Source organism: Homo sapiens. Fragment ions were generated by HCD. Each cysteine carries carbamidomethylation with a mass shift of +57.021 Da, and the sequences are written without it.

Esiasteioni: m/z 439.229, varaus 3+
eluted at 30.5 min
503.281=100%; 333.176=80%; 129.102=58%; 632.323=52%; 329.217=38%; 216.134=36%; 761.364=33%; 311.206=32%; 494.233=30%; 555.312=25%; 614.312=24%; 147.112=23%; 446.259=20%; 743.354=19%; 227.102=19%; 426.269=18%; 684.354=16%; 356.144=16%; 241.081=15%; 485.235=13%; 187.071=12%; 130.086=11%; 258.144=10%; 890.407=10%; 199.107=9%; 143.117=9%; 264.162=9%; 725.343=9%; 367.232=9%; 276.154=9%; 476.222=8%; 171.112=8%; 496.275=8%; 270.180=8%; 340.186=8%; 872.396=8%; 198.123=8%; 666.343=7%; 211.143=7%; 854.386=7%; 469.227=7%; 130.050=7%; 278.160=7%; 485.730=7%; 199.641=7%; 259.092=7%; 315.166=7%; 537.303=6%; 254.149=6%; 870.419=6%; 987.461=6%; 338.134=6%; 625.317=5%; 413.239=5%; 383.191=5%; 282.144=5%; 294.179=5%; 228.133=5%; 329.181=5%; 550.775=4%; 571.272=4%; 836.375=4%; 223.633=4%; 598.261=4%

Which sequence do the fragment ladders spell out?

With m/z 439.229 and charge 3+, the precursor has a neutral mass of 1314.665 Da.

y series (read from the C-terminus; start 19.018, water plus a proton):
y1 147.112: +128.094 = K
y2 276.154: +129.042 = E
y3 333.176: +57.022 = G
y4 446.259: +113.083 = L/I
y5 503.281: +57.022 = G
y6 632.323: +129.042 = E
y7 761.364: +129.041 = E
y8 890.407: +129.043 = E
y9 987.461: +97.054 = P
Whole peptide (MH+) minus the last y ion: 328.21 = residues not identified by this step

b ladder as read from the N-terminus, with a proton (1.007) as the base:
b2 216.134: +215.127 = possibly K + S (order not shown)
b3 329.217: +113.083 = L/I
b4 426.269: +97.052 = P
b5 555.312: +129.043 = E
b6 684.354: +129.042 = E
b(n) 870.419: +186.065 = possibly W, or A + D, or E + G (order not shown)

Result: [215.127]LPEEEGLGEK, incomplete where a mass is shown. L is written for L/I.

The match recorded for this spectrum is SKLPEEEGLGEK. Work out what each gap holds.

SK accounts for the 215.127 gap (calc. 215.127).
Whole peptide: calculated 1314.667 Da, measured 1314.665.

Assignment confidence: firm
Peak labels: 503.28 is y5+ | 333.18 is y3+ | 129.10 is y1-H2O+ | 632.32 is y6+ | 329.22 is b3+ | 216.13 is b2+ | 761.36 is y7+ | 311.21 is b3-H2O+ | 494.23 is y9++ | 555.31 is b5+ | 614.31 is y6-H2O+ | 147.11 is y1+ | 446.26 is y4+ | 743.35 is y7-H2O+ | 227.10 is internal PE | 426.27 is b4+ | 684.35 is b6+ | 356.14 is internal PEE | 241.08 is internal EE-H2O | 187.07 is internal EG | 130.09 is y1-NH3+ | 258.14 is y2-H2O+ | 890.41 is y8+ | 199.11 is b2-NH3+ | 143.12 is internal GL-CO | 276.15 is y2+ | 171.11 is internal GL | 340.19 is internal LPE | 872.40 is y8-H2O+ | 198.12 is b2-H2O+ | 666.34 is b6-H2O+ | 211.14 is internal LP | 469.23 is internal LPEE | 278.16 is b5++ | 259.09 is internal EE | 315.17 is y3-H2O+ | 537.30 is b5-H2O+ | 870.42 is b8+ | 987.46 is y9+ | 338.13 is internal PEE-H2O | 228.13 is internal GLG | 550.78 is y10++ | 223.63 is y4++